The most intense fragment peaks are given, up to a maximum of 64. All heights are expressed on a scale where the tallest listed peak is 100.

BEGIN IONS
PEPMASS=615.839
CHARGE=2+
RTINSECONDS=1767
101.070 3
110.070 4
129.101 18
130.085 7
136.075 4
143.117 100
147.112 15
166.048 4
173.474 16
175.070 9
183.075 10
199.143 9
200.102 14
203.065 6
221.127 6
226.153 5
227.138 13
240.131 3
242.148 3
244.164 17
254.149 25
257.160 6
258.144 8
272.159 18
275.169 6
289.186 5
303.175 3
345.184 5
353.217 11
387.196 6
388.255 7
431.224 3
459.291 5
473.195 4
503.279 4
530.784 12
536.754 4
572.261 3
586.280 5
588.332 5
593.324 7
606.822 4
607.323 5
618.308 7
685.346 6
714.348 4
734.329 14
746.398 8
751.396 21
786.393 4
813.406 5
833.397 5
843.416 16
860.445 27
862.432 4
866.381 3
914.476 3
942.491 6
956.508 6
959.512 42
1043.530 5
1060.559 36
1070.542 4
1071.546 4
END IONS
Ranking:
#1 (cam)-ITVNKDDIQK	fair
Annotation: 147.112 is y1 +K, 275.169 is y2 +Q, 388.255 is y3 +I, 503.279 is y4 +D, 618.308 is y5 +D, 746.398 is y6 +K, 860.445 is y7 +N, 959.512 is y8 +V, 1060.559 is y9 +T, 530.784 is y9++, 272.159 is b2 +(cam)-IT, 843.416 is b7, 956.508 is b8 +I, 129.101 is y1-H2O, 130.085 is y1-NH3, 257.160 is y2-H2O, 258.144 is y2-NH3, 942.491 is y8-NH3, 1043.530 is y9-NH3, 254.149 is b2-H2O, 353.217 is b3-H2O, 143.117 is a1, 244.164 is a2, 607.323 is precursor-NH3++, 242.148 is int IQ, 473.195 is int NKDD, 101.070 is immonium Q

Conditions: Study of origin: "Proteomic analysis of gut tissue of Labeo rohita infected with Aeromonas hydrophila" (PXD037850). Source organism: Labeo rohita. Sample details: material: intestine tissue; treatment: vehicle (PBS injection); time: 48 hours post infection. The protease here was trypsin. Instrument and fragmentation method: Orbitrap Fusion, HCD.